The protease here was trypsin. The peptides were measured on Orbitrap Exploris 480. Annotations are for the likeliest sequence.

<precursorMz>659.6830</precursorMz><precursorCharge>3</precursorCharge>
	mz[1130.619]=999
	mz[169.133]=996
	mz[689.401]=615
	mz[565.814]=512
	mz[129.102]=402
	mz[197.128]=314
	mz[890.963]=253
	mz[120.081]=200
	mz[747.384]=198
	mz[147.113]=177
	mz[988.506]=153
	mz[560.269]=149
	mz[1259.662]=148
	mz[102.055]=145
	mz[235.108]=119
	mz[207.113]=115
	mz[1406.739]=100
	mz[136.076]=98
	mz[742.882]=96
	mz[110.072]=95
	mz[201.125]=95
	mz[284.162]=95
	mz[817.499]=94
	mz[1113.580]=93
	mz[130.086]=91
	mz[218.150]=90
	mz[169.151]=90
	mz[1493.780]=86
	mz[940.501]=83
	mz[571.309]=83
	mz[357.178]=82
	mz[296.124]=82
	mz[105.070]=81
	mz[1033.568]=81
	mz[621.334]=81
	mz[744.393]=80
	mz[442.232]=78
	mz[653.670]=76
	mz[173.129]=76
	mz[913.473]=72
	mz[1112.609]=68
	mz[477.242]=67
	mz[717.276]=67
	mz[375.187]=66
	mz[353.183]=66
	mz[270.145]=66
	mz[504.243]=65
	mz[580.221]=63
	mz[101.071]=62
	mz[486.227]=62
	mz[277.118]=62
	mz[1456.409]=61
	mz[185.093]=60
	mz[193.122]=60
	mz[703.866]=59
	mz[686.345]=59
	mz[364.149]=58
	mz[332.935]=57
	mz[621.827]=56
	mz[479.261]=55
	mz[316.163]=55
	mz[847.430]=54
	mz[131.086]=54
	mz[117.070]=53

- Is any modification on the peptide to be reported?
  No modification to report.

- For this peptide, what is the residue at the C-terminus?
  Lysine, K.

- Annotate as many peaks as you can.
  102.06: immonium E
120.08: immonium F
129.10: y1-H2O+
130.09: y1-NH3+
147.11: y1+
169.13: a2+
185.09: int. PS
197.13: b2+
201.13: y2-NH3+
207.11: int. SF-CO
218.15: y2+
235.11: int. SF
277.12: int. FE
284.16: b3+
353.18: b4-H2O+
364.15: int. SFE
375.19: int. SSLS
442.23: int. PSEK
479.26: y4+
565.81: y10++
571.31: b6+
621.33: y11-H2O++
621.83: y11-NH3++
653.67: precursor-H2O+++
689.40: y6+
703.87: y12++
747.38: y13++
817.50: y7+
847.43: b8+
890.96: y16++
940.50: y17++
1033.57: y9+
1112.61: y10-H2O+
1113.58: y10-NH3+
1130.62: y10+
1259.66: y11+
1406.74: y12+
1493.78: y13+

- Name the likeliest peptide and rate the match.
  PVSSLSFEPSEKPIFNAK - firm

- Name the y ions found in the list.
  y1, y2, y4, y6, y7, y9, y10, y11, y12, y13, y16 and y17.

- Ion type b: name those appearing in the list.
  b2, b3, b6 and b8.

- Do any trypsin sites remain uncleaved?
  There are none.

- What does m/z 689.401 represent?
  m/z 689.401 is y6+: the last 6 residues (PIFNAK), charge 1+.